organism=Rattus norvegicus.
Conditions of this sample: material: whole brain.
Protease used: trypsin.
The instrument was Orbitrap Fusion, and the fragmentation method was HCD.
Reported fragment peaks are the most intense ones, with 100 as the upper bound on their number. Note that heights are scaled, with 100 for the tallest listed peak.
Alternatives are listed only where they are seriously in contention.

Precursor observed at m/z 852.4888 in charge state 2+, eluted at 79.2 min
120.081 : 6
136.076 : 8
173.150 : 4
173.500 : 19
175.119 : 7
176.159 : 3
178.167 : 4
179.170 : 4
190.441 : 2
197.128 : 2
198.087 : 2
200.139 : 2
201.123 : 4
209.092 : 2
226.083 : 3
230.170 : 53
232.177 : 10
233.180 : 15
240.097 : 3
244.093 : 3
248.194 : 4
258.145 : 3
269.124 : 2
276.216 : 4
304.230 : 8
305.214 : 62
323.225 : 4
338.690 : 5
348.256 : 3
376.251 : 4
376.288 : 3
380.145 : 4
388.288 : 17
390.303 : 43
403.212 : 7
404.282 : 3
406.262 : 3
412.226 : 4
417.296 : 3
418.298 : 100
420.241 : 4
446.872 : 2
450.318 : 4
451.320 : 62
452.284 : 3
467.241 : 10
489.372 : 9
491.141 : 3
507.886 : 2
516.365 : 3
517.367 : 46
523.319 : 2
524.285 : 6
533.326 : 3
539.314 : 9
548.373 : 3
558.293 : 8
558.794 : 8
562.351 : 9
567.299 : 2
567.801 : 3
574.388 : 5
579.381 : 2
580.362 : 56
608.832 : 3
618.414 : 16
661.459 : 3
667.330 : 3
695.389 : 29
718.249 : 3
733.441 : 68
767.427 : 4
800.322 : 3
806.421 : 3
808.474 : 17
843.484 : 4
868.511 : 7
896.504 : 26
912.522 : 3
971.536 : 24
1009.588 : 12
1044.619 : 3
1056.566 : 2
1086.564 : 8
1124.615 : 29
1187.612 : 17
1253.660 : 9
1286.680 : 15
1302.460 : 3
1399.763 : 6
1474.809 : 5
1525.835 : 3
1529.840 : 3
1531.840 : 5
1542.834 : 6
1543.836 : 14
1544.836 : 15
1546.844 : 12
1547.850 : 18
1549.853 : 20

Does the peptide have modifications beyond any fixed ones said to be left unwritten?
Yes; a TMTpro tag on the N-terminus and a TMTpro tag on K9.

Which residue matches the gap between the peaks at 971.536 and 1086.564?
Gap 115.028: aspartate (D), residue mass 115.027.

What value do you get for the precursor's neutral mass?
It comes to 1702.963 Da, via (m/z − 1.00728) × 2.

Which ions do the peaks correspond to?
y1 = 451.320; y2 = 580.362; y3 = 695.389; y4 = 808.474; y5 = 971.536; y6 = 1086.564; y7 = 1187.612; y8 = 1286.680; b1 = 418.298; b2 = 517.367; b3 = 618.414; b4 = 733.441; b5 = 896.504; b6 = 1009.588; b7 = 1124.615; b8 = 1253.660; y2-H2O = 562.351; a1 = 390.303; a2 = 489.372; a5 = 868.511; precursor-H2O 2+ = 843.484; VT internal = 201.123; TDY internal = 380.145; immonium Y = 136.076; intact tag = 305.214

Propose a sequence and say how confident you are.
- (+304.21)-LVTDYLDEK(+304.21) (99%)

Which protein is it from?
Tubulin-specific chaperone D (Tbcd, A0A8I5ZJB6), residues 644 to 652; the same sequence is also encoded elsewhere (other genes: 1).

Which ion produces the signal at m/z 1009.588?
mz=1009.588; ion=b6; description=the first 6 residues (LVTDYL), charge 1+